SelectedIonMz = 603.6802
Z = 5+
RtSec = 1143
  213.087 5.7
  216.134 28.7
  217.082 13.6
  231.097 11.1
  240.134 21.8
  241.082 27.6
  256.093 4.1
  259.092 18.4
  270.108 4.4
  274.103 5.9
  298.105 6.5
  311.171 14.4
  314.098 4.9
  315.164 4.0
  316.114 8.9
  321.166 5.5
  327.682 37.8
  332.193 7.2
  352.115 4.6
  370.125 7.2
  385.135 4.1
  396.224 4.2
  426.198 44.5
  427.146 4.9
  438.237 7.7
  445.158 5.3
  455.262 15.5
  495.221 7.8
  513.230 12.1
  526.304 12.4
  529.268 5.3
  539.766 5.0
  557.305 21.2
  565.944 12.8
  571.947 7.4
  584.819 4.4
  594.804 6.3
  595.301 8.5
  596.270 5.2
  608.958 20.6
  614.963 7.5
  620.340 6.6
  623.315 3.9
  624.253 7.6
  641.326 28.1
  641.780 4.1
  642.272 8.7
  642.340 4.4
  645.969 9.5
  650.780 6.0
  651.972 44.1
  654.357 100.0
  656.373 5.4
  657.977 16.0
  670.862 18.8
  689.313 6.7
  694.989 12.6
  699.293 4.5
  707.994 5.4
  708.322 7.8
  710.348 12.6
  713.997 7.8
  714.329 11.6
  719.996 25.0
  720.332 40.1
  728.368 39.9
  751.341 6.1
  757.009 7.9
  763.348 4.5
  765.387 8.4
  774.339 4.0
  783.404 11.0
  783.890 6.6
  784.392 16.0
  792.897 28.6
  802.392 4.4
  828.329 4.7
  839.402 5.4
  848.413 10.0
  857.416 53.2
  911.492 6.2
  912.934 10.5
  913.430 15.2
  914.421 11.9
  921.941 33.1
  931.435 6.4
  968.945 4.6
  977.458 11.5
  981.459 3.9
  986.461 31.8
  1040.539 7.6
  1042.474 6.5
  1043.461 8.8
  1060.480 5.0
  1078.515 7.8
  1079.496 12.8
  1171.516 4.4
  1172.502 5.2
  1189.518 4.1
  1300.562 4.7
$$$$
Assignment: SKPAAADSEGEEEEEDTAKEKEPPQQGK
Estimated confidence: 99%
Close rivals: -
Modified residues: none
Elemental formula: C123H196N34O54
Calculated monoisotopic mass: 3013.3636 Da
Mass error: +0.3 ppm
Intensity explained: 66%
Bond coverage: 19 of 27
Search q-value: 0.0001
Source protein: ATP-binding cassette sub-family F member 1 (Abcf1, Q6P542)
Ion assignments: 332.193 (y3); 557.305 (y5); 654.357 (y6); 327.682 (y6(2+)); 783.404 (y7); 911.492 (y8); 1040.539 (y9); 584.819 (y10(2+)); 620.340 (y11(2+)); 670.862 (y12(2+)); 792.897 (y14(2+)); 571.947 (y15(3+)); 921.941 (y16(2+)); 614.963 (y16(3+)); 986.461 (y17(2+)); 657.977 (y17(3+)); 1079.496 (y19(2+)); 719.996 (y19(3+)); 216.134 (b2); 455.262 (b5); 526.304 (b6); 641.326 (b7); 321.166 (b7(2+)); 914.421 (b10); 1043.461 (b11); 1172.502 (b12); 315.164 (y3-17); 765.387 (y7-18); 783.890 (y14-18(2+)); 848.413 (y15-18(2+)); 912.934 (y16-18(2+)); 913.430 (y16-17(2+)); 977.458 (y17-18(2+)); 1042.474 (y18-17(2+)); 438.237 (b5-17); 623.315 (b7-18); 710.348 (b8-18); 513.230 (b11-18(2+)); 642.272 (b13-18(2+)); 217.082 (internal SE); 231.097 (internal EE-28); 240.134 (internal PAA); 241.082 (internal EE-18); 256.093 (internal ADS-18); 259.092 (internal EE); 274.103 (internal ADS); 298.105 (internal EGE-18); 311.171 (internal PAAA); 316.114 (internal EGE); 426.198 (internal PAAAD); 445.158 (internal EGEE); 720.332 (y19(3+) M+1)

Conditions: Taxonomy: Mus musculus. Conditions of this sample: strain: B16F10; material: cells; genotype: stable expression of TurboID-MFN2; extract: streptavidin pull-down of biotinylated proteins. Digestion was done with trypsin. The spectra come from Q Exactive, and fragmentation was by HCD.